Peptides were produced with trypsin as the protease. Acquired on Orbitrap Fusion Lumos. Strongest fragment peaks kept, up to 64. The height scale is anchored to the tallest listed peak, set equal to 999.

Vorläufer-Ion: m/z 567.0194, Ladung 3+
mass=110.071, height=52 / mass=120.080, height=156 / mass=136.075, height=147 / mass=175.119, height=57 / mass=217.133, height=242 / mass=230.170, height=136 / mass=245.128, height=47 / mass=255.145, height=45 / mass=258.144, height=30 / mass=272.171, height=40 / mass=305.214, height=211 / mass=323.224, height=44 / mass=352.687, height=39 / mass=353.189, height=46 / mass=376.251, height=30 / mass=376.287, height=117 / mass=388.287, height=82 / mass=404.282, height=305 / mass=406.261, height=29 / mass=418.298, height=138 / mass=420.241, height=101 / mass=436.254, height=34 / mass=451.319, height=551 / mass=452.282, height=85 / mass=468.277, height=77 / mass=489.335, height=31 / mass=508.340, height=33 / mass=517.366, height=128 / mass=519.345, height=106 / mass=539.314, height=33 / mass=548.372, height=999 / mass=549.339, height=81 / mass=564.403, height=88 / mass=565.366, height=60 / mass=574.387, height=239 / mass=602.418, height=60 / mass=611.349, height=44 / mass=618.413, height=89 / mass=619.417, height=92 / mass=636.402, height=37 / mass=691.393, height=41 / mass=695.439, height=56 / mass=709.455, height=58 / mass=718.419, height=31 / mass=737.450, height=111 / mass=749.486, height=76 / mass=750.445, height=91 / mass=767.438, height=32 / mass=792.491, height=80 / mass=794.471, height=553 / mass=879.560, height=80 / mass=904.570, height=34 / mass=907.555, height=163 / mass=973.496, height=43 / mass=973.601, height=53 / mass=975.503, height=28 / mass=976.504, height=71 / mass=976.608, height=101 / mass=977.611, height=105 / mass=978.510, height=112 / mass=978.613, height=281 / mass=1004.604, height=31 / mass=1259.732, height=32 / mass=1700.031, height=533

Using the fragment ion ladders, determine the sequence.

The precursor at m/z 567.0194 with charge 3+ has a neutral mass of 1698.036 Da.

y-ion ladder, read starting at the C-terminus, from H2O plus a proton (19.018):
y1 451.319: +432.301 = K(+304.21)
y2 548.372: +97.053 = P
y3 695.439: +147.067 = F
y4 792.491: +97.052 = P
Gap between the last y ion and the whole peptide (MH+): 906.55 = a stretch of undetermined residues

b-ion series, N-terminus onward, starting at 1.007 (a proton):
b1 404.282: +403.275 = V with the terminal +304.21
b2 517.366: +113.084 = L/I
b3 574.387: +57.021 = G
b4 737.450: +163.063 = Y
b5 794.471: +57.021 = G
b6 907.555: +113.084 = L/I
b7 1004.604: +97.049 = P
The last b ion falls 676.43 short of MH+ minus water, which corresponds to a stretch of undetermined residues

Match: (+304.21)-VIGYGLPFPK(+304.21), calculated mass 1698.037 Da. These steps cannot tell L from I.

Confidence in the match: confident
Peak annotations: 120.080: F immonium, 136.075: Y immonium, 217.133: int(PF-CO), 245.128: int(PF), 305.214: cleaved tag, 376.287: a1, 404.282: b1, 451.319: y1, 517.366: b2, 548.372: y2, 574.387: b3, 695.439: y3, 709.455: a4, 737.450: b4, 792.491: y4, 794.471: b5, 879.560: a6, 907.555: b6, 976.608: a7, 977.611: a7 M+1, 1004.604: b7